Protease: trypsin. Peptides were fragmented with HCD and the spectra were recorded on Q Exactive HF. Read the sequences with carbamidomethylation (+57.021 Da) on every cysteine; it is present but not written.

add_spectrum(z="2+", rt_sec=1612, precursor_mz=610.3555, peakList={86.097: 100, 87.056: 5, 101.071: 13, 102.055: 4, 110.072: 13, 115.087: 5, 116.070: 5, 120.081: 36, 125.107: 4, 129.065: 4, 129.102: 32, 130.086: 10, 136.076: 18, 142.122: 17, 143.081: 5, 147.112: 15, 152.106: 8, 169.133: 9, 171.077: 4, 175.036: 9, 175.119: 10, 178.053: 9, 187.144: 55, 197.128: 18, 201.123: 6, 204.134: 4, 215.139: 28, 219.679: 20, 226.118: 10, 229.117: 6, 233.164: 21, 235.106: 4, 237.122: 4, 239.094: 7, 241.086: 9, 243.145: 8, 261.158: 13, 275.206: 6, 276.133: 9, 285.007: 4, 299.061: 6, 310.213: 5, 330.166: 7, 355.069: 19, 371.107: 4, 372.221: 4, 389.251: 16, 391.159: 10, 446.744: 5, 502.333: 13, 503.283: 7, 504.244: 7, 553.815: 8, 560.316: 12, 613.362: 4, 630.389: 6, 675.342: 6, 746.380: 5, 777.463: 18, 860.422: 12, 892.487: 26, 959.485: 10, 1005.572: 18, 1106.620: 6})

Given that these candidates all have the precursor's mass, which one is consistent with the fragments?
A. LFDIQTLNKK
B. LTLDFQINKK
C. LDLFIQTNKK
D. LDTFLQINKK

B, that is, LTLDFQINKK.

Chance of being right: 0.99
Interpreted peaks: {"immonium L/I": 86.097, "a2": 187.144, "immonium F": 120.081, "y1-H2O": 129.102, "b2": 215.139, "y7": 892.487, "y6": 777.463, "y8": 1005.572, "b2-H2O": 197.128, "y3": 389.251, "y1": 147.112, "immonium Q": 101.071, "y4": 502.333, "int DFQ": 391.159, "y1-NH3": 130.086, "int FQ": 276.133, "int NK": 243.145, "y9++": 553.815, "int LDFQ": 504.244, "int TLD": 330.166, "y8++": 503.283, "y9": 1106.620, "int LD-CO": 201.123, "int LD": 229.117, "y2": 275.206, "y5": 630.389, "b3-H2O": 310.213, "y7++": 446.744, "immonium N": 87.056, "y5-NH3": 613.362, "y3-NH3": 372.221}